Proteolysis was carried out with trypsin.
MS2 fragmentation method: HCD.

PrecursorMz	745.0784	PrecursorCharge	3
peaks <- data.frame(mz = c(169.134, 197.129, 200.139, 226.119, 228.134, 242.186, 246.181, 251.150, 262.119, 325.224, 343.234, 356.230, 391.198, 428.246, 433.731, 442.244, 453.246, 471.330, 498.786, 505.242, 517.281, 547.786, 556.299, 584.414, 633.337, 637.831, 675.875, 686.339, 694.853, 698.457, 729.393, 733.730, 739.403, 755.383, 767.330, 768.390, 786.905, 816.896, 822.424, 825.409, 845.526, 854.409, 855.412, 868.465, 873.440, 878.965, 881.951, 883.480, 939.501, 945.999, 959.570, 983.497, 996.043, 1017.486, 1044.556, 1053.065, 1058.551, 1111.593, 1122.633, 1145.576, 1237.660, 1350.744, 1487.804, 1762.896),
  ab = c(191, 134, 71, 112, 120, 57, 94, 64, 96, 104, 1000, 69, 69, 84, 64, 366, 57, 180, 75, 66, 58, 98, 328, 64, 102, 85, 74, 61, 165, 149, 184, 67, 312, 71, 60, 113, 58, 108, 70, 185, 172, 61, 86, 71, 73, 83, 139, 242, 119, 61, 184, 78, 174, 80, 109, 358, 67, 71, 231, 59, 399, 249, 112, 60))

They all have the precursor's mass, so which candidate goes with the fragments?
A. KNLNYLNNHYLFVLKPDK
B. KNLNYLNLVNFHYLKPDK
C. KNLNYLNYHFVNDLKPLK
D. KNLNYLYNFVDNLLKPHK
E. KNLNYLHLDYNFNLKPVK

Choice E, KNLNYLHLDYNFNLKPVK. Looking at matched b and y ions, we get 6 for A, 6 for B, 6 for C, 6 for D and 29 for E.

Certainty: 99%
Peak labels: 343.234 is y3, 1237.660 is y10, 442.244 is b7²⁺, 1053.065 is y17²⁺, 556.299 is b9²⁺, 739.403 is prec-NH3³⁺, 1350.744 is y11, 883.480 is b7, 1122.633 is y9, 169.134 is int. PV-CO, 825.409 is b13²⁺, 729.393 is b6-NH3, 959.570 is y8, 471.330 is y4, 996.043 is y16²⁺, 845.526 is y7, 694.853 is b11²⁺, 698.457 is y6, 881.951 is b14²⁺, 197.129 is int. PV, 228.134 is int. NL, 939.501 is y15²⁺, 768.390 is b12²⁺, 226.119 is b2-NH3, 1487.804 is y12, 1044.556 is y17-NH3²⁺, 816.896 is b13-NH3²⁺, 325.224 is y3-H2O, 633.337 is b5, 547.786 is b9-NH3²⁺, 262.119 is int. NF, 246.181 is y2, 637.831 is b10²⁺, 498.786 is b8²⁺, 675.875 is y11²⁺, 873.440 is b14-NH3²⁺, 1111.593 is b9, 200.139 is int. NL-CO, 356.230 is b3, 391.198 is int. LNY, 505.242 is int. NLNY, 251.150 is int. LH, 584.414 is y5, 433.731 is b7-NH3²⁺, 686.339 is b11-NH3²⁺, 945.999 is b15²⁺, 1762.896 is b14, 242.186 is int. LK, 453.246 is b4-NH3